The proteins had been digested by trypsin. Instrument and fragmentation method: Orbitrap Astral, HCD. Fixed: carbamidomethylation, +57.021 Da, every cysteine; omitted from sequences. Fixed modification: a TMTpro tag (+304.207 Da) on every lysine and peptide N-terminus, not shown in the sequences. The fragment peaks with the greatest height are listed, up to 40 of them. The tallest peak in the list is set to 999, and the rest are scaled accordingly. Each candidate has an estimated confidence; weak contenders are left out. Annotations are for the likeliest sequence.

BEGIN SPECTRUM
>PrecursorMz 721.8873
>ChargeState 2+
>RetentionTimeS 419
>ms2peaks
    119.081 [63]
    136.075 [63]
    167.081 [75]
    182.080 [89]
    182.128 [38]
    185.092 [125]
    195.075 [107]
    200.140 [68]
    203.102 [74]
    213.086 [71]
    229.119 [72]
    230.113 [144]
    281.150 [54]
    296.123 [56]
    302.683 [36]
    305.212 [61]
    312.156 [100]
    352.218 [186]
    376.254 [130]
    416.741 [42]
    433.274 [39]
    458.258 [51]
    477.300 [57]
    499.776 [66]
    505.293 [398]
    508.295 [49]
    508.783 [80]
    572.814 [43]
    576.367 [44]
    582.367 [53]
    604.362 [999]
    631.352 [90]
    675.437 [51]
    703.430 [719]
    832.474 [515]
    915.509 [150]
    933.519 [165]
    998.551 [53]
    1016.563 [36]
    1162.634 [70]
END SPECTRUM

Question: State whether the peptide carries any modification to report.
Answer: None.

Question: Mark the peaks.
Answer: 136.075 Y immonium | 182.080 y1+ | 185.092 int TT-H2O | 203.102 int TT | 229.119 int EV | 230.113 int TQ | 281.150 y2+ | 305.212 tag ion | 376.254 b1+ | 477.300 a2+ | 505.293 b2+ | 576.367 a3+ | 604.362 b3+ | 675.437 a4+ | 703.430 b4+ | 832.474 b5+ | 915.509 b6-H2O+ | 933.519 b6+ | 1016.563 b7-H2O+ | 1162.634 b8+

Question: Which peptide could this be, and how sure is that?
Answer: AEVVETTQVY (prob. 99%)

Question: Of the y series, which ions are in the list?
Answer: y1 and y2.

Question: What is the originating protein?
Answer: Plectin (PLEC, Q15149), residues 3686 to 3695.